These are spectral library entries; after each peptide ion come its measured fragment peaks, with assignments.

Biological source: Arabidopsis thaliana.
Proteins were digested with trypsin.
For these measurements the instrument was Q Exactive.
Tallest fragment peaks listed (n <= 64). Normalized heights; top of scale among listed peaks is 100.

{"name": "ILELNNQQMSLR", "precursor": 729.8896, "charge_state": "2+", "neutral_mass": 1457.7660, "mz": [147.113, 175.119, 197.128, 199.180, 215.139, 217.082, 225.122, 227.175, 243.133, 249.123, 260.197, 277.118, 288.203, 330.165, 334.156, 356.220, 357.177, 375.236, 396.229, 403.230, 406.161, 470.260, 498.265, 506.275, 538.747, 543.768, 550.836, 564.794, 581.268, 583.342, 591.270, 596.314, 617.311, 634.335, 673.350, 697.382, 711.343, 720.869, 745.357, 762.393, 841.475, 842.458, 859.412, 876.435, 914.451, 940.386, 954.542, 973.456, 984.516, 990.476, 1002.468, 1028.514, 1029.514, 1034.502, 1053.472, 1086.525, 1103.553, 1114.530, 1127.583, 1182.517, 1214.580, 1232.601, 1243.580, 1345.687], "intensity": [6, 11, 3, 41, 10, 4, 3, 31, 13, 11, 7, 11, 6, 8, 3, 22, 7, 16, 3, 4, 7, 4, 8, 18, 3, 3, 100, 4, 3, 4, 3, 6, 4, 15, 4, 3, 3, 8, 3, 17, 19, 6, 4, 29, 5, 18, 6, 6, 3, 65, 3, 7, 20, 5, 11, 5, 46, 3, 8, 16, 11, 57, 3, 8], "annotation": ["", "y1", "", "a2", "int. LE-CO", "", "int. LE-H2O", "b2", "int. LE", "", "", "", "y2", "", "", "b3", "int. ELN", "y3", "", "", "", "int. LELN", "", "y4", "", "y9-NH3^2", "", "", "", "b5", "", "", "y5-NH3", "y5", "y11^2", "b6", "", "", "y6-NH3", "y6", "", "", "y7-NH3", "y7", "", "", "", "y8-NH3", "", "y8", "", "", "", "", "", "y9-NH3", "y9", "", "", "", "y10-H2O", "y10", "", "y11"]}
Assignment confidence: very high